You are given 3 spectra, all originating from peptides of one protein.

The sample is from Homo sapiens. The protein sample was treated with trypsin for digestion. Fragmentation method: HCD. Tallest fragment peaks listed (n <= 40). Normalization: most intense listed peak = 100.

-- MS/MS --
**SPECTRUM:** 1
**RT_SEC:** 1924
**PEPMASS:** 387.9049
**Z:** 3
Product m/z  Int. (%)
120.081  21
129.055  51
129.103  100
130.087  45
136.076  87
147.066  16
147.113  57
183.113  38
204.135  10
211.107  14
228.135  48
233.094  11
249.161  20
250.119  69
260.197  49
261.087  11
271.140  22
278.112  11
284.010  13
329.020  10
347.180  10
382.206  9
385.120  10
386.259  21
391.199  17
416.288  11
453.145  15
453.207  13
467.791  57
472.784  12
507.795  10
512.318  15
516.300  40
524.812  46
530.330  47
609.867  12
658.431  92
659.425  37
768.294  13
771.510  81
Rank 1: LNYLKNGVLK (0.99)
Matched peaks: 147.113 = y1; 260.197 = y2; 416.288 = y4; 530.330 = y5; 658.431 = y6; 771.510 = y7; 386.259 = y7^2; 467.791 = y8^2; 524.812 = y9^2; 228.135 = b2; 391.199 = b3; 129.103 = y1-H2O; 130.087 = y1-NH3; 516.300 = y9-NH3^2; 211.107 = b2-NH3; 250.119 = int. NY-CO; 271.140 = int. NGV; 278.112 = int. NY; 136.076 = immonium Y

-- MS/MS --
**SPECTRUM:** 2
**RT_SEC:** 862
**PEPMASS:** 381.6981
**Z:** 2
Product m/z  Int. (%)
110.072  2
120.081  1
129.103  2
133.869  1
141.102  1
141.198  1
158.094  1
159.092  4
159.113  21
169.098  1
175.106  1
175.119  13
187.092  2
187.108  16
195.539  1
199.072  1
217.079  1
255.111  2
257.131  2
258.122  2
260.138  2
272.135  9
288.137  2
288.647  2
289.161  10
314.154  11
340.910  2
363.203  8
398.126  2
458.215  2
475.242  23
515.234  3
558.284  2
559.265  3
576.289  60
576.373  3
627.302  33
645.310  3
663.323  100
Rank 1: VSTWNR (0.99)
Matched peaks: 175.119 = y1; 289.161 = y2; 475.242 = y3; 576.289 = y4; 288.647 = y4^2; 663.323 = y5; 187.108 = b2; 158.094 = y1-NH3; 272.135 = y2-NH3; 458.215 = y3-NH3; 558.284 = y4-H2O; 559.265 = y4-NH3; 645.310 = y5-H2O; 169.098 = b2-H2O; 159.113 = a2; 260.138 = int. TW-CO; 288.137 = int. TW; 159.092 = immonium W

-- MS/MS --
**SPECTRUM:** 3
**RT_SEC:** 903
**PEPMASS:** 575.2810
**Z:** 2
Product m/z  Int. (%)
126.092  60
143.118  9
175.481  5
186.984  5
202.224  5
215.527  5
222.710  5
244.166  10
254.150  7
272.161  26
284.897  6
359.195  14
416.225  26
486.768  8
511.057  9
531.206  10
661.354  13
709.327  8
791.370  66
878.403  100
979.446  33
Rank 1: (+42.01)-KTSPYDSGPR (0.99)
Matched peaks: 416.225 = y4; 791.370 = y7; 979.446 = y9; 272.161 = b2; 359.195 = b3; 878.403 = b8; 254.150 = b2-H2O; 143.118 = a1; 244.166 = a2

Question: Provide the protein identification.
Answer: Glycosaminoglycan xylosylkinase (FAM20B, O75063).

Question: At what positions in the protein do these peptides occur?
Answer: KTSPYDSGPR (262-271), VSTWNR (336-341), LNYLKNGVLK (342-351).

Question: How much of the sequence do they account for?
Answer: Coverage = 26/409 residues = 6%.